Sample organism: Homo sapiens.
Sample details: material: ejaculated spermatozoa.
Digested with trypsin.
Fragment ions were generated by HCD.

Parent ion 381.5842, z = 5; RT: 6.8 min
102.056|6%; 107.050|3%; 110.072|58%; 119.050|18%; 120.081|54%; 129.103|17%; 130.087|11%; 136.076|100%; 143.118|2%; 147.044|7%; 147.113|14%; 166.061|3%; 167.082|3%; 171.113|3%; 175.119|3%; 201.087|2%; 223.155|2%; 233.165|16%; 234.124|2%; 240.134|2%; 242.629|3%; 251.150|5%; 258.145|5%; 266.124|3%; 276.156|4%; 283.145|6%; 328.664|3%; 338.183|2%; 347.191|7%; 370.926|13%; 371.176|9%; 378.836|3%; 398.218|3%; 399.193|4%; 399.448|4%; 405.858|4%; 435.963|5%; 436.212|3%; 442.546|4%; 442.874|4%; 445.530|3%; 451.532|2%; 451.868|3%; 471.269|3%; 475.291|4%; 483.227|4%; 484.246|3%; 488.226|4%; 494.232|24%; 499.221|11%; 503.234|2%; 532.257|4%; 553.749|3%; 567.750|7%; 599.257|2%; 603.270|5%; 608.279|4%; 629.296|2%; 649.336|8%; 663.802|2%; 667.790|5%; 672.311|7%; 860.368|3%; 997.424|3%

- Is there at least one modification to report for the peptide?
  Nope.

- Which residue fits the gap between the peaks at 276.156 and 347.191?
  Gap: 71.035 | Match: alanine (A) | Residue mass: 71.037

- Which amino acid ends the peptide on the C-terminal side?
  Lysine [K].

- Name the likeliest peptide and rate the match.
  YFLHQSREETEHAEK, very high, 99%

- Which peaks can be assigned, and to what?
  147.11 → y1 +K
276.16 → y2 +E
347.19 → y3 +A
484.25 → y4 +H
242.63 → y4(2+)
608.28 → y10(2+)
405.86 → y10(3+)
672.31 → y11(2+) +Q
494.23 → y12(3+) +H
129.10 → y1-H2O
130.09 → y1-NH3
258.15 → y2-H2O
663.80 → y11-NH3(2+)
283.15 → a2
201.09 → AE internal
223.16 → LH-CO internal
251.15 → LH internal
266.12 → HQ internal
398.22 → FLH internal
102.06 → E immonium
110.07 → H immonium
120.08 → F immonium
136.08 → Y immonium

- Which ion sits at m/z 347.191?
  For m/z 347.191, the assignment is y3: the last 3 residues (AEK), charge 1+.

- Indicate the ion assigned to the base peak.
  Assignment for m/z 136.076: Y immonium, i.e. the immonium ion of tyrosine.

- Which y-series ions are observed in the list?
  y1, y2, y3, y4, y10, y11 and y12.